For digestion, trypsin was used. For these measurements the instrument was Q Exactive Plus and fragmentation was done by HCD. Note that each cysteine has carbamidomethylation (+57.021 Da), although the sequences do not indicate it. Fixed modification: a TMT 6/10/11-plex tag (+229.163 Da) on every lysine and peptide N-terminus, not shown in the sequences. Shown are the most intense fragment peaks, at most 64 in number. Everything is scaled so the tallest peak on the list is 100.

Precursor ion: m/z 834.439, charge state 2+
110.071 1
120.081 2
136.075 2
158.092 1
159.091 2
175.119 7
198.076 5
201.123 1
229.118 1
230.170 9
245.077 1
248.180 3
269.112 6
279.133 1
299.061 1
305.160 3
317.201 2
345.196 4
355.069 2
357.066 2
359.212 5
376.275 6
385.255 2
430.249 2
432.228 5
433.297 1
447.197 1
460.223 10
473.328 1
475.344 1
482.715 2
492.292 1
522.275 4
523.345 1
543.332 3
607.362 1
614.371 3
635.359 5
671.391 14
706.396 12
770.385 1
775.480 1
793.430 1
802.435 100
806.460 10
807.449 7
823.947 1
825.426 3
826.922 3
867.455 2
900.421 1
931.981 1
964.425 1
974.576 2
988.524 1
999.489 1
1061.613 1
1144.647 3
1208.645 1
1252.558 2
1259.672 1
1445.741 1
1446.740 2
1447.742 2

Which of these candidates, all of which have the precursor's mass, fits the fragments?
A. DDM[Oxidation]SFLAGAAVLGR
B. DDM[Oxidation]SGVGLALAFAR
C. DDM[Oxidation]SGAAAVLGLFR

It's C: DDM[Oxidation]SGAAAVLGLFR. Matched b and y ions stand at 6 for A, 6 for B and 9 for C.

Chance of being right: 99%
Ions assigned:
  802.44 parent-CH4SO++
  460.22 b2
  230.17 intact tag
  175.12 y1
  432.23 a2
  345.20 b1
  1144.65 y12-CH4SO
  825.43 parent-H2O++
  305.16 y2-NH3
  120.08 imm. F
  974.58 y10
  317.20 a1
  1259.67 y13-CH4SO
  1208.65 y12
  775.48 y7
  900.42 b8-CH4SO
  999.49 b9-CH4SO
  964.43 b8
  492.29 y4
  158.09 y1-NH3
  1061.61 y11